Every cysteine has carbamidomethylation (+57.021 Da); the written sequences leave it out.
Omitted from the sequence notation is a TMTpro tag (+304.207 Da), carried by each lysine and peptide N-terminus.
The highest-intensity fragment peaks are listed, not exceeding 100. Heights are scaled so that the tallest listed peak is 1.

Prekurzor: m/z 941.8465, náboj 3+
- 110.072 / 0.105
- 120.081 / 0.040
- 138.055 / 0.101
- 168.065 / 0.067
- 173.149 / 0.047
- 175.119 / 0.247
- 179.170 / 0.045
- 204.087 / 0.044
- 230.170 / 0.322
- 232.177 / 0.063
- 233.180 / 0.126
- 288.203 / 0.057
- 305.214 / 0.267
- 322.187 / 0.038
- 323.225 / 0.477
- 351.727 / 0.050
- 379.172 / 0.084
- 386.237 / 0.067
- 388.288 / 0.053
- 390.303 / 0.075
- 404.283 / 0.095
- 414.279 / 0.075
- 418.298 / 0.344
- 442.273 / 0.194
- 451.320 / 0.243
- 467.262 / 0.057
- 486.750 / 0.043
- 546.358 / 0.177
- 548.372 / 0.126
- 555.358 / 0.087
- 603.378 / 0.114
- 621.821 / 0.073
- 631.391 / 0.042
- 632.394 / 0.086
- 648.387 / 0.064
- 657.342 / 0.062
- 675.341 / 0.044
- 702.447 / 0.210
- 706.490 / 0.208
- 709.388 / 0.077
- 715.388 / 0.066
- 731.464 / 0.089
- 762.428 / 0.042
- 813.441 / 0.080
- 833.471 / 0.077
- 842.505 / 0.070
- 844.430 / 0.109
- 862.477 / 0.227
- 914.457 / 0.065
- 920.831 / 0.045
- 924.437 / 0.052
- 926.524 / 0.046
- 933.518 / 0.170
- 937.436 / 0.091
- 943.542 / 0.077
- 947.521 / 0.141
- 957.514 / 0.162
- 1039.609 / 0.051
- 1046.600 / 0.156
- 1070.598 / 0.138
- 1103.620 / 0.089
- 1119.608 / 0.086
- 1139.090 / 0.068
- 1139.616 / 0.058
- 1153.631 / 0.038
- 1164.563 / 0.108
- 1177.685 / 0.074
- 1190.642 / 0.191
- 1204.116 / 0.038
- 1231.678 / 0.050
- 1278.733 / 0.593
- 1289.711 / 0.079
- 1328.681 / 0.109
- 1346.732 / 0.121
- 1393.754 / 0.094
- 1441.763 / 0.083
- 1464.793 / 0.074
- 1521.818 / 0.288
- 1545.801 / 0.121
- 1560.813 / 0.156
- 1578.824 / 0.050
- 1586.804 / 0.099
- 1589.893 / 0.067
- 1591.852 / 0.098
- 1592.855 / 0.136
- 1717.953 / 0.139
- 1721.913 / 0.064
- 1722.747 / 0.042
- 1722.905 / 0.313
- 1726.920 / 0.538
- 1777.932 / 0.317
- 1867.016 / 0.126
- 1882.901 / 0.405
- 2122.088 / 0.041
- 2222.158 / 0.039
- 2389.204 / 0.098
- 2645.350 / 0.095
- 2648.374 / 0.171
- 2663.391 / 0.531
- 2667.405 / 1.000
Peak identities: y1 +R 175.119, y3 +VK 706.490, y8 1177.685, y9 +T 1278.733, y10 +D 1393.754, y11 +A 1464.793, y12 +G 1521.818, y13 +A 1592.855, y15 +GQ 1777.932, y18 +CAL 2122.088, b1 +L 418.298, b2 +Q 546.358, b3 +G 603.378, b4 +V 702.447, b5 +C 862.477, b6 +A 933.518, b7 +L 1046.600, b8 +G 1103.620, b9 +Q 1231.678, b13 1545.801, y21-NH3 2389.204, a1 390.303, tag ion 305.214
Top hit: LQGVCALGQAGADTGGLEDVKR, 99%
PTMs: only the fixed ones; Chemical formula: C107[13C]14H205N31[15N]4O39S; Calculated mass: 2822.5206 Da; Precursor error: -1.0 ppm; Matched intensity: 31%; Measured neutral mass: 2822.518 Da; Stretches of unproven order: G15-D19, V20-K21

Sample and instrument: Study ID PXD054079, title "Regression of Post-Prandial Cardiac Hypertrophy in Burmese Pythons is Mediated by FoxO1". This one is from Python bivittatus. enzyme=trypsin. The measurements were made on Q Exactive HF-X. Note that fragments of known charge are reported as if singly charged.